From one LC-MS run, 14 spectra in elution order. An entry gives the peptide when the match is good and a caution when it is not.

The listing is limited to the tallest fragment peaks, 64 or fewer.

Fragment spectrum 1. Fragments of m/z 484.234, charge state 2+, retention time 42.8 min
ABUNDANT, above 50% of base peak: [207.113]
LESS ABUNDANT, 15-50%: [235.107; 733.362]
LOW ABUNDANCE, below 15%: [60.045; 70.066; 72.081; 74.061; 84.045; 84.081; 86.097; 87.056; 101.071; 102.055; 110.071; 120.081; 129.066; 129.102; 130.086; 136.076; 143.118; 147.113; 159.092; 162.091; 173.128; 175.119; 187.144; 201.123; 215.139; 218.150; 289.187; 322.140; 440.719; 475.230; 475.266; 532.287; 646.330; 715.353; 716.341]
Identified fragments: 147.113 is y1 | 218.150 is y2 | 289.187 is y3 | 475.266 is y4 | 532.287 is y5 | 646.330 is y6 | 733.362 is y7 | 440.719 is y8 2+ | 235.107 is b2 | 322.140 is b3 | 129.102 is y1-H2O | 130.086 is y1-NH3 | 201.123 is y2-NH3 | 715.353 is y7-H2O | 716.341 is y7-NH3 | 60.045 is a1 | 207.113 is a2 | 475.230 is prec-H2O 2+ | 84.081 is immonium K-NH3 | 87.056 is immonium N | 120.081 is immonium F | 159.092 is immonium W
Putative IDs:
* SFSNGWAAK | near certain, 99%

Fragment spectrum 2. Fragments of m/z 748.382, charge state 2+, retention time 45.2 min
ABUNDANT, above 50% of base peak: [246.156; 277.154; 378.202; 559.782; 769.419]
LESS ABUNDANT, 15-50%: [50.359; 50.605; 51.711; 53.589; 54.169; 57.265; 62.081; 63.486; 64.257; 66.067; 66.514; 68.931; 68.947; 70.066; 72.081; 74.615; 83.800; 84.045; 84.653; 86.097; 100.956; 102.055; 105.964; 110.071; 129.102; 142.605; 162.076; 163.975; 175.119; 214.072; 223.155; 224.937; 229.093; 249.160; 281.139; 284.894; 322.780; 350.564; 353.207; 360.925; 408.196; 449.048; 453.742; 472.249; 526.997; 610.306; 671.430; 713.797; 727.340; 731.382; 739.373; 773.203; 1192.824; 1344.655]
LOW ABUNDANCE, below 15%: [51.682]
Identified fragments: 175.119 is y1 | 246.156 is y2 | 472.249 is y4 | 769.419 is y7 | 453.742 is y8 2+ | 559.782 is y10 2+ | 610.306 is y11 2+ | 277.154 is b2 | 378.202 is b3 | 727.340 is b6 | 249.160 is a2 | 739.373 is prec-H2O 2+ | 70.066 is immonium P | 84.045 is immonium E-H2O | 86.097 is immonium L/I | 102.055 is immonium E | 110.071 is immonium H
Putative IDs:
* IYTPDHPISPEAR | near certain, 99%

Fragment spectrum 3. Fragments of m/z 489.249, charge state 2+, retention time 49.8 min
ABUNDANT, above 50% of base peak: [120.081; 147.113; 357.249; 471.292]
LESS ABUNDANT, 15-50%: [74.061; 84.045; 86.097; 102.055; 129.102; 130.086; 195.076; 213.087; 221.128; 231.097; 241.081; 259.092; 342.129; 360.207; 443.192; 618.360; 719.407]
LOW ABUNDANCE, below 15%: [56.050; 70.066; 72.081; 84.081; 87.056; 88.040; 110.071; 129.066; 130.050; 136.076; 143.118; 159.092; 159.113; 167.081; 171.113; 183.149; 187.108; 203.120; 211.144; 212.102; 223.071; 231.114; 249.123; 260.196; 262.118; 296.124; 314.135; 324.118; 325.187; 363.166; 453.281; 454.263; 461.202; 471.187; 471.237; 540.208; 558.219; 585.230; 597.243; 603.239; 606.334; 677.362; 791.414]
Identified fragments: 147.113 is y1 | 260.196 is y2 | 357.249 is y3 | 471.292 is y4 | 618.360 is y5 | 719.407 is y6 | 360.207 is y6 2+ | 259.092 is b2 | 129.102 is y1-H2O | 130.086 is y1-NH3 | 453.281 is y4-H2O | 454.263 is y4-NH3 | 241.081 is b2-H2O | 342.129 is b3-H2O | 603.239 is b5-H2O | 102.055 is a1 | 231.097 is a2 | 183.149 is int. PI-CO | 211.144 is int. PI | 212.102 is int. NP | 221.128 is int. TF-CO | 231.114 is int. TF-H2O | 249.123 is int. TF | 262.118 is int. FN | 325.187 is int. NPI | 363.166 is int. TFN | 70.066 is immonium P | 74.061 is immonium T | 84.045 is immonium E-H2O | 84.081 is immonium K-NH3 | 86.097 is immonium L/I | 87.056 is immonium N | 120.081 is immonium F
Putative IDs:
* EETFNPIK | near certain, 99%

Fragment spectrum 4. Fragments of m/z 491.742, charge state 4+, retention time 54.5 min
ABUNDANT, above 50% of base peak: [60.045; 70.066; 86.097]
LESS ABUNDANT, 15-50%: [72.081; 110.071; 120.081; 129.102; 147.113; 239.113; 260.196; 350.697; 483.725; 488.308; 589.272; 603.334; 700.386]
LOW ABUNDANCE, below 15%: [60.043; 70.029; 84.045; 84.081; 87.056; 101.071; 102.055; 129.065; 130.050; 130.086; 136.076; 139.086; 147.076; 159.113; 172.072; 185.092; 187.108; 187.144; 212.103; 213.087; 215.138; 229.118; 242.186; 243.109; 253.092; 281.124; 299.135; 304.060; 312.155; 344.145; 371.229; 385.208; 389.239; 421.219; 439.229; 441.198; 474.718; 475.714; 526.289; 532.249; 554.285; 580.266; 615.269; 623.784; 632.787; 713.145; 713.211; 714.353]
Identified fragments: 147.113 is y1 | 260.196 is y2 | 389.239 is y3 | 488.308 is y4 | 603.334 is y5 | 700.386 is y6 | 350.697 is y6 2+ | 239.113 is b2 | 439.229 is b4 | 714.353 is b6 | 483.725 is b8 2+ | 532.249 is b9 2+ | 589.272 is b10 2+ | 632.787 is b11 2+ | 129.102 is y1-H2O | 130.086 is y1-NH3 | 242.186 is y2-H2O | 371.229 is y3-H2O | 385.208 is y7-H2O 2+ | 421.219 is b4-H2O | 474.718 is b8-H2O 2+ | 580.266 is b10-H2O 2+ | 623.784 is b11-H2O 2+ | 185.092 is int. SP | 187.144 is int. TL-CO | 212.103 is int. PN | 213.087 is int. DP | 215.138 is int. TL | 229.118 is int. VE | 253.092 is int. HD | 281.124 is int. PNS-H2O | 299.135 is int. PNS | 312.155 is int. PDV | 344.145 is int. DVE | 441.198 is int. PDVE | 554.285 is int. PDVEL | 60.045 is immonium S | 70.066 is immonium P | 72.081 is immonium V | 84.045 is immonium E-H2O | 84.081 is immonium K-NH3 | 86.097 is immonium L/I | 87.056 is immonium N | 101.071 is immonium Q | 102.055 is immonium E | 110.071 is immonium H | 120.081 is immonium F
Putative IDs:
* HTLSFQHDPNSPDVELK | near certain, 99%

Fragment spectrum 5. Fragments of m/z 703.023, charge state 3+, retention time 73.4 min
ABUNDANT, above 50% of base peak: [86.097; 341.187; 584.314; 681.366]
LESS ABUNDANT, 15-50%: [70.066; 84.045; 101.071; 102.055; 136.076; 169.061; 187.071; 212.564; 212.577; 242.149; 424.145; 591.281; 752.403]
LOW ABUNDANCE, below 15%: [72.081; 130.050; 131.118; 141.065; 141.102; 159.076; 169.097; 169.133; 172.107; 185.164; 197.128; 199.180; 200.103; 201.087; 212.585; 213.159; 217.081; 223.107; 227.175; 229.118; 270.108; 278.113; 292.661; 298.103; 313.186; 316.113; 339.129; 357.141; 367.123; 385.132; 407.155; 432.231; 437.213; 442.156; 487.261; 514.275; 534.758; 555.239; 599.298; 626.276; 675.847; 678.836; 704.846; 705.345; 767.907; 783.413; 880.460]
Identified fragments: 487.261 is y5 | 584.314 is y6 | 292.661 is y6 2+ | 681.366 is y7 | 341.187 is y7 2+ | 752.403 is y8 | 880.460 is y9 | 675.847 is y13 2+ | 767.907 is y15 2+ | 187.071 is b2 | 316.113 is b3 | 169.061 is b2-H2O | 298.103 is b3-H2O | 385.132 is b4-H2O | 442.156 is b5-H2O | 555.239 is b6-H2O | 626.276 is b7-H2O | 704.846 is b14-H2O 2+ | 102.055 is a1 | 159.076 is a2 | 141.102 is int. AP-CO | 169.097 is int. AP | 172.107 is int. QA-CO | 200.103 is int. QA | 217.081 is int. ES | 242.149 is int. LQ | 313.186 is int. LQA | 70.066 is immonium P | 84.045 is immonium E-H2O | 86.097 is immonium L/I | 101.071 is immonium Q | 136.076 is immonium Y | 705.345 is b14-H2O 2+ isotope
Putative IDs:
* EGESGLAIHGYLQAPPGTGPR | very likely, 90%

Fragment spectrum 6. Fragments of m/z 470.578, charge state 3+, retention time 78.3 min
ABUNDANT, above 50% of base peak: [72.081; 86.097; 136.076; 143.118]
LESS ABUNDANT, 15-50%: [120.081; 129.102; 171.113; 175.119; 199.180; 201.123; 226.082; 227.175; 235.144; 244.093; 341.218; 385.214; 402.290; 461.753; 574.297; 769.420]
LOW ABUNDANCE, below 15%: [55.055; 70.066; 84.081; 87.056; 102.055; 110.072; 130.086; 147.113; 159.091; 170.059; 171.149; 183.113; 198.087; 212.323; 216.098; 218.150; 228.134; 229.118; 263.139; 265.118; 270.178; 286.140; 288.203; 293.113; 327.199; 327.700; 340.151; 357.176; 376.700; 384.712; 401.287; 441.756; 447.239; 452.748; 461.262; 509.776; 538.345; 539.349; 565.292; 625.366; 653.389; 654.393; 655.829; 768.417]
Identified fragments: 147.113 is y1 | 509.776 is y8 2+ | 574.297 is y9 2+ | 655.829 is y10 2+ | 263.139 is b2 | 129.102 is y1-H2O | 130.086 is y1-NH3 | 565.292 is y9-H2O 2+ | 235.144 is a2 | 70.066 is immonium P | 72.081 is immonium V | 84.081 is immonium K-NH3 | 102.055 is immonium E | 120.081 is immonium F | 136.076 is immonium Y | 159.091 is immonium W
Putative IDs:
* VYEVDFARPWK | very likely, 90%

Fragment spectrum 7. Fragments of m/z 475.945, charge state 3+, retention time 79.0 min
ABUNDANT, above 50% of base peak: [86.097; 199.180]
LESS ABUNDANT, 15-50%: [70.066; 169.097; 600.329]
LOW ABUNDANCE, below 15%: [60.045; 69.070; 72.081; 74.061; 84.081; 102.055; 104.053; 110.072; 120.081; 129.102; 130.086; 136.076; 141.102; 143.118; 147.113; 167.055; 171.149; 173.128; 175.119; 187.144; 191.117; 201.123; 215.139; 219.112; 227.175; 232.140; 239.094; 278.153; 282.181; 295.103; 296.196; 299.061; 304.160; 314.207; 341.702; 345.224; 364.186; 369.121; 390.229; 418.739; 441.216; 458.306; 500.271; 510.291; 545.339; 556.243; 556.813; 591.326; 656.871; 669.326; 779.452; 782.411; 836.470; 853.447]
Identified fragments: 175.119 is y1 | 232.140 is y2 | 345.224 is y3 | 458.306 is y4 | 545.339 is y5 | 341.702 is y6 2+ | 779.452 is y7 | 390.229 is y7 2+ | 836.470 is y8 | 418.739 is y8 2+ | 500.271 is y9 2+ | 556.813 is y10 2+ | 600.329 is y11 2+ | 656.871 is y12 2+ | 227.175 is b2 | 314.207 is b3 | 591.326 is y11-H2O 2+ | 296.196 is b3-H2O | 199.180 is a2 | 173.128 is int. IS-CO | 201.123 is int. IS | 364.186 is int. SLY | 60.045 is immonium S | 70.066 is immonium P | 86.097 is immonium L/I | 110.072 is immonium H | 136.076 is immonium Y
Putative IDs:
* IISLYGPHSIIGR | near certain, 99%

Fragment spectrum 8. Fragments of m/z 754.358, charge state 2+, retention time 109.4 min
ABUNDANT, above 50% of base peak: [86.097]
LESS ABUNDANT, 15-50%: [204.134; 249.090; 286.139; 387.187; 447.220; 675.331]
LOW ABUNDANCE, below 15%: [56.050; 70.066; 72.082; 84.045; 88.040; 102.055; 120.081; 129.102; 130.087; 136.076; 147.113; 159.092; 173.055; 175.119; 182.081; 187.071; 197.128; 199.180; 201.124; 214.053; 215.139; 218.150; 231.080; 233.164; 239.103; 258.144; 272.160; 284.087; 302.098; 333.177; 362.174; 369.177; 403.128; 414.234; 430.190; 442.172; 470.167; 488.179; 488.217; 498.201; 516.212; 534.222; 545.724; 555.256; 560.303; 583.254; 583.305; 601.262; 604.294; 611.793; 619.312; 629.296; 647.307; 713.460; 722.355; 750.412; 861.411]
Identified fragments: 147.113 is y1 | 204.134 is y2 | 333.177 is y3 | 447.220 is y4 | 560.303 is y5 | 675.331 is y6 | 861.411 is y7 | 611.793 is y10 2+ | 173.055 is b2 | 286.139 is b3 | 387.187 is b4 | 534.222 is b5 | 647.307 is b6 | 129.102 is y1-H2O | 130.087 is y1-NH3 | 430.190 is y4-NH3 | 369.177 is b4-H2O | 516.212 is b5-H2O | 583.305 is b6-CH4SO | 629.296 is b6-H2O | 88.040 is a1 | 258.144 is a3 | 619.312 is a6 | 722.355 is prec-CH4SO 2+ | 187.071 is int. EG | 197.128 is int. IT-H2O | 215.139 is int. IT | 231.080 is int. TM[+15.9949]-H2O | 249.090 is int. TM[+15.9949] | 272.160 is int. GIT | 362.174 is int. ITM[+15.9949] | 84.045 is immonium E-H2O | 86.097 is immonium L/I | 102.055 is immonium E | 159.092 is immonium W
Putative IDs:
* DGITM[+15.9949]LWDLNEGK | near certain, 99%

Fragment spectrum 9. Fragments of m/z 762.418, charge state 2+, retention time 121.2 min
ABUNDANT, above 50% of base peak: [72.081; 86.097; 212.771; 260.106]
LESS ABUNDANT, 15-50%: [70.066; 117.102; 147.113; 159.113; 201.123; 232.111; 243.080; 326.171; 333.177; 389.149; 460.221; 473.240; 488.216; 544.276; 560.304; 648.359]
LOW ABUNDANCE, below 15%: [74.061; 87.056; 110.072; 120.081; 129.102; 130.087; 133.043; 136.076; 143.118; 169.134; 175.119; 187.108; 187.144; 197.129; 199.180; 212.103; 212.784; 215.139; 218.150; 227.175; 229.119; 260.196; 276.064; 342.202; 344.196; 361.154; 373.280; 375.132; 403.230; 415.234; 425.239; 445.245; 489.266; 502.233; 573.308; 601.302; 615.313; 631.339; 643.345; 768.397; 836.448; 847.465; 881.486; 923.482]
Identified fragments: 175.119 is y1 | 403.230 is y3 | 631.339 is y5 | 768.397 is y6 | 881.486 is y7 | 648.359 is y11 2+ | 229.119 is b2 | 326.171 is b3 | 425.239 is b4 | 643.345 is b6 | 201.123 is a2 | 342.202 is int. LDL | 344.196 is int. PVF | 415.234 is int. PVFA | 70.066 is immonium P | 72.081 is immonium V | 86.097 is immonium L/I | 110.072 is immonium H | 120.081 is immonium F
Putative IDs:
* DLPVFALHLDLDR | near certain, 99%
Probably mixed in: VC[+57.0215]DLISYIAGVDAK (2+, m/z 762.39): 147.113 is y1 | 218.150 is y2 | 260.106 is b2 | 333.177 is y3 | 375.132 is b3 | 488.216 is b4 | 489.266 is y5 | 560.304 is y6 | 601.302 is b5 | 836.448 is y8 | 923.482 is y9

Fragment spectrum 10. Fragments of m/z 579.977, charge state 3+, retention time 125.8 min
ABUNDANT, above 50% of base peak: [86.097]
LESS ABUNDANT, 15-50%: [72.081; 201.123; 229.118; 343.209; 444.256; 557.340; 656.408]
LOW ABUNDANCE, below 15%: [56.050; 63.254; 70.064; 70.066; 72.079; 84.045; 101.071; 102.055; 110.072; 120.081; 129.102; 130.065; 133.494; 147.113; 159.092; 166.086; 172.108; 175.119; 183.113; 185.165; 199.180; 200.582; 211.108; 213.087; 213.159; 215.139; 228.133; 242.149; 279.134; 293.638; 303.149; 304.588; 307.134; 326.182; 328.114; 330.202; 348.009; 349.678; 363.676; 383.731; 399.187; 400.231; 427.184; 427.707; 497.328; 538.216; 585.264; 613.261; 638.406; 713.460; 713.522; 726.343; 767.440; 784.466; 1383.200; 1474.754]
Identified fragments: 175.119 is y1 | 343.209 is y3 | 172.108 is y3 2+ | 444.256 is y4 | 557.340 is y5 | 656.408 is y6 | 784.466 is y7 | 229.118 is b2 | 326.182 is y3-NH3 | 767.440 is y7-NH3 | 383.731 is y7-H2O 2+ | 211.108 is b2-H2O | 538.216 is b5-H2O | 1474.754 is b13-H2O | 102.055 is a1 | 201.123 is a2 | 185.165 is int. VL-CO | 213.087 is int. PD | 213.159 is int. VL | 215.139 is int. LT | 228.133 is int. QV | 242.149 is int. IQ | 328.114 is int. PDD | 427.184 is int. VPDD | 613.261 is int. PDDVW | 726.343 is int. PDDVWI | 70.066 is immonium P | 72.081 is immonium V | 84.045 is immonium E-H2O | 86.097 is immonium L/I | 101.071 is immonium Q | 159.092 is immonium W
Putative IDs:
* EVPDDVWIQVLTPAR | near certain, 99%

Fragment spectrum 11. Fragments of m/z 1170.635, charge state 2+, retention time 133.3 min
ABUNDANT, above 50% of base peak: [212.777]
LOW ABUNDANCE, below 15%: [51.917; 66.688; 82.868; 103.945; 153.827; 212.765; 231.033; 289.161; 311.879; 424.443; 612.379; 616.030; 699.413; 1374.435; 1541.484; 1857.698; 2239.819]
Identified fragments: 289.161 is y3 | 612.379 is y6 | 699.413 is y7
Putative IDs:
* SLPANYQSLEPTNLLSPLIGGR | toss-up, 60%
* none of these | toss-up, 40%

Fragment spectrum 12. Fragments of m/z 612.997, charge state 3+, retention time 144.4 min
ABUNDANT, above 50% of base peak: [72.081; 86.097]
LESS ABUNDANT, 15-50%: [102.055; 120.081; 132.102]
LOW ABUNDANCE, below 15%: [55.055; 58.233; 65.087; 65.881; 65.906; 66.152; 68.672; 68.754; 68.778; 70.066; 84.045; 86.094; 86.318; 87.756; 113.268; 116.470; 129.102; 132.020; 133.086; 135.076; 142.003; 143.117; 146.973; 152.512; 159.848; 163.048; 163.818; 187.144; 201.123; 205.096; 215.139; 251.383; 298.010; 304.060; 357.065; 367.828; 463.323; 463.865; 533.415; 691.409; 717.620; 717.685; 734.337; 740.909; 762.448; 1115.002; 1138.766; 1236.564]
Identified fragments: 132.102 is y1 | 691.409 is y6 | 762.448 is y7 | 215.139 is b2 | 734.337 is b7 | 187.144 is a2 | 205.096 is int. GF | 72.081 is immonium V | 84.045 is immonium E-H2O | 86.097 is immonium L/I | 102.055 is immonium E | 120.081 is immonium F
Putative IDs:
* LTADFDALEVANKIGFI | very likely, 90%

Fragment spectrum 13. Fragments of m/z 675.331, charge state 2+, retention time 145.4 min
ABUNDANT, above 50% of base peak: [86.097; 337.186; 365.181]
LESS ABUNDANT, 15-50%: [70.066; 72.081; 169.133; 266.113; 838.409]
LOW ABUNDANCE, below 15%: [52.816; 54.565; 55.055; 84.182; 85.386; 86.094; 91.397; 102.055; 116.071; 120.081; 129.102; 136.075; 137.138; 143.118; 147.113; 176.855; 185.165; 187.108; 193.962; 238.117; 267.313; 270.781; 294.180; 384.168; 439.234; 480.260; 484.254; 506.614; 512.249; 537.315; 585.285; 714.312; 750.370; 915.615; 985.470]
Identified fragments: 147.113 is y1 | 294.180 is y2 | 480.260 is y3 | 838.409 is y7 | 985.470 is y8 | 266.113 is b3 | 365.181 is b4 | 512.249 is b5 | 129.102 is y1-H2O | 238.117 is a3 | 337.186 is a4 | 484.254 is a5 | 187.108 is int. SV | 70.066 is immonium P | 72.081 is immonium V | 120.081 is immonium F
Putative IDs:
* [-17.0265]-QGPVFGSVDWFK | near certain, 99%

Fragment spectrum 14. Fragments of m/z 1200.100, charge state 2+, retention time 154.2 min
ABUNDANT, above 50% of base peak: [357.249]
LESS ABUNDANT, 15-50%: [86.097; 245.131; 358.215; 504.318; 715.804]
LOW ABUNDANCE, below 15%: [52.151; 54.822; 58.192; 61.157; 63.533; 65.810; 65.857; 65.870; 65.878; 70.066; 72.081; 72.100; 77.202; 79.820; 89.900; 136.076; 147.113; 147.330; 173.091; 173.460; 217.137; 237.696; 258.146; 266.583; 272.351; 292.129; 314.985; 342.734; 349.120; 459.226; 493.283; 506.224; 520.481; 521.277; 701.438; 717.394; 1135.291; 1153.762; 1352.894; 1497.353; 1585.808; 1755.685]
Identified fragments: 147.113 is y1 | 357.249 is y3 | 504.318 is y4 | 245.131 is b2 | 358.215 is b3 | 521.277 is b4 | 217.137 is a2 | 493.283 is a4 | 292.129 is int. YQ | 506.224 is int. YQDV | 70.066 is immonium P | 72.081 is immonium V | 86.097 is immonium L/I | 136.076 is immonium Y
Putative IDs:
* MLIYQDVLTGDEMLSDAFPIK | very likely, 90%

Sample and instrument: Origin (species): Cryptococcus neoformans VNI. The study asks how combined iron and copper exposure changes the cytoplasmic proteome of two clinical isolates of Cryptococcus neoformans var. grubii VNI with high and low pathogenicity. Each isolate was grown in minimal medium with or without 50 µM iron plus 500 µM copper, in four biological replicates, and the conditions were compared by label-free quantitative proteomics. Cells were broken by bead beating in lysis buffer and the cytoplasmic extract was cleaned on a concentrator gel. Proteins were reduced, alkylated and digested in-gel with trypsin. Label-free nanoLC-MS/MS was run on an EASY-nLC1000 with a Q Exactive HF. Digestion enzyme: trypsin. Analysis was carried out on Q Exactive HF.